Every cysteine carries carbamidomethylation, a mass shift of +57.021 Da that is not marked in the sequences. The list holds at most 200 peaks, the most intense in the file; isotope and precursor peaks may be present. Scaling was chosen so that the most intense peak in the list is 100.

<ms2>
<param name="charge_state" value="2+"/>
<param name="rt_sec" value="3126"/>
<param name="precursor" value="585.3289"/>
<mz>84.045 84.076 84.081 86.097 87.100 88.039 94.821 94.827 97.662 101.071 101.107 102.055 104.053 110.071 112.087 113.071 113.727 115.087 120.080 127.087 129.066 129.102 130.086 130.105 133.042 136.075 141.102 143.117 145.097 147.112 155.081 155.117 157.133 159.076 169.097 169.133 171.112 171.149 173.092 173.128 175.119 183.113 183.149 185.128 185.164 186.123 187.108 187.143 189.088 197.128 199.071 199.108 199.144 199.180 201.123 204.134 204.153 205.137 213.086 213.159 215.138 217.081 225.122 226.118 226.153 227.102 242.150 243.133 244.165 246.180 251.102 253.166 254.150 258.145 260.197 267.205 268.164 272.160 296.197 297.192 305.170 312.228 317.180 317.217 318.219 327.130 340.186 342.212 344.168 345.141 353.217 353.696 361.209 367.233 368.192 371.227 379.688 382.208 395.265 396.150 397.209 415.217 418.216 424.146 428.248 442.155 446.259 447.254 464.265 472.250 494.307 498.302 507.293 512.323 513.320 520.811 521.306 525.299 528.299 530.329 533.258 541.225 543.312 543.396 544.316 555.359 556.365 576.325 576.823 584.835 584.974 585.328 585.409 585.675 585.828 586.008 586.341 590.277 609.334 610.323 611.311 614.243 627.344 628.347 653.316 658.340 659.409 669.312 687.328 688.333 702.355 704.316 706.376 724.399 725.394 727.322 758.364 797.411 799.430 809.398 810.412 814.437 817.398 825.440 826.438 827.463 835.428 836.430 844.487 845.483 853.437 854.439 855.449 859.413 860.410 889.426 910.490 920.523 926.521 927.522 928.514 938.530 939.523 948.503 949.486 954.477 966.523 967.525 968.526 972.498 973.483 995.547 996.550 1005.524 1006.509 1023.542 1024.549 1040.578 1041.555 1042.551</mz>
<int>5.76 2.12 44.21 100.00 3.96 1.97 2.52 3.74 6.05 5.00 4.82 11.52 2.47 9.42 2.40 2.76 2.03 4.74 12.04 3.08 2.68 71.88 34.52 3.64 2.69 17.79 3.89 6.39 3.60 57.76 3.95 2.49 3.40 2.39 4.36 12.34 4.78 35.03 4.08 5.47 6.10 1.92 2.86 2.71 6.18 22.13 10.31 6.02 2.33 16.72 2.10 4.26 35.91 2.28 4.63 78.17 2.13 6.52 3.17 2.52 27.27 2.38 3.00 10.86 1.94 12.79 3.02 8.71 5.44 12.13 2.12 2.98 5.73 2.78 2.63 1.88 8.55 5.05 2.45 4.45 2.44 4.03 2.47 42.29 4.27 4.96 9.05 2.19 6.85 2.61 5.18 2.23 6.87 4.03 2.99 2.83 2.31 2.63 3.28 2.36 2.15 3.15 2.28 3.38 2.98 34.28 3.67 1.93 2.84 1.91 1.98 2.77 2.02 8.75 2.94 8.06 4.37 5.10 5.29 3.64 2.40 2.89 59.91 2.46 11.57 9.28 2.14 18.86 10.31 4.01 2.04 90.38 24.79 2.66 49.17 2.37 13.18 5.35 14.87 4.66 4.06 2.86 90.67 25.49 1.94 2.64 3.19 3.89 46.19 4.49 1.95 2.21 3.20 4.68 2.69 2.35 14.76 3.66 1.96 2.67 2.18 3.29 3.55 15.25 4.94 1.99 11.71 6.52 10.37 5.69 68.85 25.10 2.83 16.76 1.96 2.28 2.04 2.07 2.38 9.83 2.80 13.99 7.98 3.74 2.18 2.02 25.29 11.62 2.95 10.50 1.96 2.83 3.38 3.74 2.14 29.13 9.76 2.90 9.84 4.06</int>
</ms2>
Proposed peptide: ELLRDPELGK (confidence 99%)
Molecular formula: C51H88N14O17
Theoretical neutral mass: 1168.6452 Da
Mass error: -1.7 ppm
Share of listed intensity explained: 64%
Cleavages seen: 9 of 9
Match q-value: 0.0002
Observed mass: 1168.643 Da
Stretches of unproven order: none
Labelled peaks: 147.112 y1, 204.134 y2, 317.217 y3, 446.259 y4, 543.312 y5, 272.160 y5(2+), 658.340 y6, 814.437 y7, 927.522 y8, 464.265 y8(2+), 520.811 y9(2+), 243.133 b2, 627.344 b5, 724.399 b6, 853.437 b7, 966.523 b8, 1023.542 b9, 129.102 y1-18, 130.086 y1-17, 186.123 y2-18, 187.108 y2-17, 428.248 y4-18, 525.299 y5-18, 797.411 y7-17, 910.490 y8-17, 225.122 b2-18, 494.307 b4-18, 609.334 b5-18, 610.323 b5-17, 305.170 b5-18(2+), 353.696 b6-18(2+), 835.428 b7-18, 418.216 b7-18(2+), 948.503 b8-18, 1005.524 b9-18, 1006.509 b9-17, 102.055 a1, 215.138 a2, 825.440 a7, 938.530 a8, 995.547 a9, 576.325 precursor-18(2+), 585.328 precursor(2+), 143.117 internal LG-28, 171.112 internal LG, 199.108 internal PE-28, 213.086 internal DP, 227.102 internal PE, 340.186 internal PEL, 397.209 internal PELG, 498.302 internal LLRD, 84.045 imm. E-18, 84.081 imm. K-17, 86.097 imm. L/I, 88.039 imm. D, 101.107 imm. K, 112.087 imm. R-17, 87.100 imm. L/I iso1, 130.105 y1-18 iso1, 205.137 y2 iso1, 318.219 y3 iso1, 544.316 y5 iso1, 576.823 precursor-18(2+) iso1, 585.828 precursor(2+) iso1, 628.347 b5 iso1, 826.438 a7 iso1, 836.430 b7-18 iso1, 854.439 b7 iso1, 855.449 b7 iso2, 967.525 b8 iso1, 968.526 b8 iso2, 996.550 a9 iso1, 1024.549 b9 iso1

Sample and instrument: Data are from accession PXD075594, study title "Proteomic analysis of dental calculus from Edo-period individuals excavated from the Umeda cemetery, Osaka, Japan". Sample conditions: organism: Homo sapiens; material: dental calculus (archaeological). The protease used was trypsin. The mass spectrometer used was Q Exactive Plus, with HCD as the fragmentation method.